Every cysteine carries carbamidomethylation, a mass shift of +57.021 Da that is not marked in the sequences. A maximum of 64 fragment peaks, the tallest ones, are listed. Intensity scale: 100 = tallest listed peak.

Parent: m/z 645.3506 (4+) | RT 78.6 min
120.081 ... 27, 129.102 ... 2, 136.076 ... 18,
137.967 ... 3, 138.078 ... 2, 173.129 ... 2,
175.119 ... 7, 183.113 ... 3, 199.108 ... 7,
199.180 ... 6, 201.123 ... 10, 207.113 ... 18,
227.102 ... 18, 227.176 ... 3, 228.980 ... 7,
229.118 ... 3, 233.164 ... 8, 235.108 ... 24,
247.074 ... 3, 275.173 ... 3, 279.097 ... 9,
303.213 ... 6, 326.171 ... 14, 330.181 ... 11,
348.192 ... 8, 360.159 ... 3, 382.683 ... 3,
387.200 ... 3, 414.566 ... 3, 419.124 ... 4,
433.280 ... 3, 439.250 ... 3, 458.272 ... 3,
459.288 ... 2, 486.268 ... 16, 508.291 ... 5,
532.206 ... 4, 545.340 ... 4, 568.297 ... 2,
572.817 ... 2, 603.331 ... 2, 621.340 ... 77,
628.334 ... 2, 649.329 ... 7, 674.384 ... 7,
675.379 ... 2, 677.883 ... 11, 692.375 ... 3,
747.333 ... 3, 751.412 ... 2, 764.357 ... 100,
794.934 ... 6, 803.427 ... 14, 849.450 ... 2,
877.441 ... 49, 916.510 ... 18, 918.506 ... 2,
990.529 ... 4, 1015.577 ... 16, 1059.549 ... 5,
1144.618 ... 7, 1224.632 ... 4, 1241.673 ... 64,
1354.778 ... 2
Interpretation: RETVYDIISFIPEVIEELEKR (very high)
Modified residues: none
Share of listed intensity explained: 92%
Cleavages seen: 17 of 20
Residues whose order the peaks leave open: R1-T3, L18-E19
Peak assignments:
175.12 y_1+
303.21 y_2+
545.34 y_4+
674.38 y_5+
803.43 y_6+
916.51 y_7+
1015.58 y_8+
508.29 y_8++
1144.62 y_9+
572.82 y_9++
1241.67 y_10+
621.34 y_10++
414.57 y_10+++
1354.78 y_11+
677.88 y_11++
751.41 y_12++
794.93 y_13++
387.20 b_3+
486.27 b_4+
649.33 b_5+
764.36 b_6+
382.68 b_6++
877.44 b_7+
990.53 b_8+
1224.63 b_10+
747.33 b_6-NH3+
1059.55 b_9-H2O+
458.27 a_4+
849.45 a_7+
173.13 int(TV-CO)
183.11 int(TV-H2O)
199.11 int(PE-CO)
199.18 int(II-CO)
201.12 int(TV)
207.11 int(SF-CO)
227.10 int(PE)
227.18 int(II)
229.12 int(DI)
235.11 int(SF)
279.10 int(YD)
326.17 int(PEV)
330.18 int(ISF-H2O)
348.19 int(ISF)
568.30 int(PEVIE)
120.08 imm F
136.08 imm Y

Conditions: The sample: organism: Metallosphaera javensis and Candidatus Micrarchaeota ARM-1; material: whole cells; treatment: co-culture with symbiont ARM-1. The peptides result from digestion with trypsin. Run on Orbitrap Exploris 480, fragmented with HCD.